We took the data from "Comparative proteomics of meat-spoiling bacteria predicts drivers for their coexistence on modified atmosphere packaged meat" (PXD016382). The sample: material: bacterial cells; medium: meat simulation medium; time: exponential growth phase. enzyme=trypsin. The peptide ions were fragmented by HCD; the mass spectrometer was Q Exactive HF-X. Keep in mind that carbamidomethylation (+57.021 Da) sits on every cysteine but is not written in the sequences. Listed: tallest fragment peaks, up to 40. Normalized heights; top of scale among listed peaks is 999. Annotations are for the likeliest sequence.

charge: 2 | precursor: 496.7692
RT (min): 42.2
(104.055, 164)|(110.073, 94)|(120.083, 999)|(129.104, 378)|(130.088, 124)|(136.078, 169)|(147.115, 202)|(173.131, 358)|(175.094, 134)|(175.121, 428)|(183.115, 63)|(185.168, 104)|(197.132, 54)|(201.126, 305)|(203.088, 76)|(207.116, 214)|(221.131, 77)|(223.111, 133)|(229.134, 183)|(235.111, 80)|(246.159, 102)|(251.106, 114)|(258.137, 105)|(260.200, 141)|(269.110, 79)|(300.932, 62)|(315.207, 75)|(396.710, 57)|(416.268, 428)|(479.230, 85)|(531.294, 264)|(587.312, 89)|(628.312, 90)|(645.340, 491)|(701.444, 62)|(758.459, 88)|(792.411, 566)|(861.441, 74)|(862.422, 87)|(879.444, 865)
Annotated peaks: 175.121 = y1+ +R, 246.159 = y2+ +A, 416.268 = y4+ +GL, 531.294 = y5+ +D, 645.340 = y6+ +N, 792.411 = y7+ +F, 396.710 = y7++, 879.444 = y8+ +S, 201.126 = b2+ +IS, 229.134 = y2-NH3+, 628.312 = y6-NH3+, 861.441 = y8-H2O+, 862.422 = y8-NH3+, 183.115 = b2-H2O+, 173.131 = a2+, 207.116 = int. SF-CO, 235.111 = int. SF, 120.083 = F immonium
Best hit: ISFNDGLAR
Certainty: very strong
Mods: none
Formula: C43H69N13O14
Calculated mass: 991.5087 Da
Matched intensity: 68%
Bonds covered: 7 of 8
Neutral mass: 991.524 Da
Stretches of unproven order: G6-L7